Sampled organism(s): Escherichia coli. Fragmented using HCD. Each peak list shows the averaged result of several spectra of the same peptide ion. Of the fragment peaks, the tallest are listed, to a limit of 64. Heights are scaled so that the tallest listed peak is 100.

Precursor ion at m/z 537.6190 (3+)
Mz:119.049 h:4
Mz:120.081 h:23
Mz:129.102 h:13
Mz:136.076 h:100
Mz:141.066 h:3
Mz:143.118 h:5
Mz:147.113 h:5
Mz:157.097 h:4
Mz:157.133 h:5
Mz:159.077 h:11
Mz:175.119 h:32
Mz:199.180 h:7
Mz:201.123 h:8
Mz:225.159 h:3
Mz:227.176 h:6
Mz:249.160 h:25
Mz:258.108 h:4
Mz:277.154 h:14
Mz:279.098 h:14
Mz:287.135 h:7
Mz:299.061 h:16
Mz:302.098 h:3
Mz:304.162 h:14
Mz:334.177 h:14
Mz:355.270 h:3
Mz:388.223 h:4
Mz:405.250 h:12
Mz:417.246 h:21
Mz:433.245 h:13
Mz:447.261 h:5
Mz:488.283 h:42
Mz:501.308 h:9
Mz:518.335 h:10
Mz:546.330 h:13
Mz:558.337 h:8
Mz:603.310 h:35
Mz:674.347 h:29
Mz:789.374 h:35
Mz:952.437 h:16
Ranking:
#1 YLGVLLYDADAIER (99%)
Calculated monoisotopic mass: 1609.8352 Da
Explained intensity: 81%
Protein: Respiratory nitrate reductase 1 beta chain (narH, P11349)
Residues whose order the peaks leave open: Y1-L2
Identified fragments: 129.102: GV-CO internal | 136.076: imm(Y) | 157.097: GV internal | 175.119: y1 | 199.180: LL-CO internal | 227.176: LL internal | 249.160: a2 | 258.108: ADA internal | 277.154: b2 | 279.098: YD internal | 287.135: y2-NH3 | 302.098: DAD internal | 304.162: y2 | 334.177: b3 | 405.250: a4 | 417.246: y3 | 433.245: b4 | 488.283: y4 | 518.335: a5 | 546.330: b5 | 603.310: y5 | 674.347: y6 | 789.374: y7 | 952.437: y8